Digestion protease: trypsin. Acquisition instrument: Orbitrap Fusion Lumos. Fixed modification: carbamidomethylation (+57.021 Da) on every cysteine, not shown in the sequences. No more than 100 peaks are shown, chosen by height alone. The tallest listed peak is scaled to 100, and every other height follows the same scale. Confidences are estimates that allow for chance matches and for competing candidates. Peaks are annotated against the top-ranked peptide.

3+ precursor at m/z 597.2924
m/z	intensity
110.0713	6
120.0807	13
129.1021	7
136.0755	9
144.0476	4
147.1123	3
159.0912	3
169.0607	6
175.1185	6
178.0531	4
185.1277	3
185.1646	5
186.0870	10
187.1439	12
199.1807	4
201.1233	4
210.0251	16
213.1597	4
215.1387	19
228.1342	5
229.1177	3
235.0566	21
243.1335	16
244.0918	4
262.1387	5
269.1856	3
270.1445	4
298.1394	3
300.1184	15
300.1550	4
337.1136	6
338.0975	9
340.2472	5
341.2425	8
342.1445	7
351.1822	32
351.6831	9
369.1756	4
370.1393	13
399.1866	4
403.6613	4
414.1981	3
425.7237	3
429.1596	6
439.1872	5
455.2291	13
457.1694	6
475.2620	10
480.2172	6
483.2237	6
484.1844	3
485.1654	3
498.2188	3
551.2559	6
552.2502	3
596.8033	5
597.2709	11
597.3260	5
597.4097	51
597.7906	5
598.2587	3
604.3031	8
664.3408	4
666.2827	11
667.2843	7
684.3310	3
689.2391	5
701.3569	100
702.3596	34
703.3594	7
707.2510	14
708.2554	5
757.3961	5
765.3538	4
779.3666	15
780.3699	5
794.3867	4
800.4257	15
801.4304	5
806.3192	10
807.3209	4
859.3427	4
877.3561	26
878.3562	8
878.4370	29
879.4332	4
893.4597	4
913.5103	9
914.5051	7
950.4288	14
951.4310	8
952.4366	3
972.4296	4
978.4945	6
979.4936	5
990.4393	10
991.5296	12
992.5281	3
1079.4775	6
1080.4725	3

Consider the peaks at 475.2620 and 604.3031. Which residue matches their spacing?
With a residue mass of 129.0426, glutamate (E) matches the gap of 129.0411.

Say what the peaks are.
175.1185 y1 +R, 475.2620 y4 +SNV, 604.3031 y5 +E, 701.3569 y6 +P, 351.1822 y6++, 800.4257 y7 +V, 913.5103 y8 +L, 429.1596 b4, 707.2510 b6 +YD, 806.3192 b7 +V, 877.3561 b8 +A, 990.4393 b9 +L, 684.3310 y6-NH3, 689.2391 b6-H2O, 859.3427 b8-H2O, 972.4296 b9-H2O, 136.0755 immonium Y, 351.6831 y6++ isotope, 702.3596 y6 isotope, 703.3594 y6 2nd isotope, 708.2554 b6 isotope, 801.4304 y7 isotope, 807.3209 b7 isotope, 878.3562 b8 isotope

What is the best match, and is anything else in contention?
PDTDYDVALVPESNVR
Confidence: near certain, 99%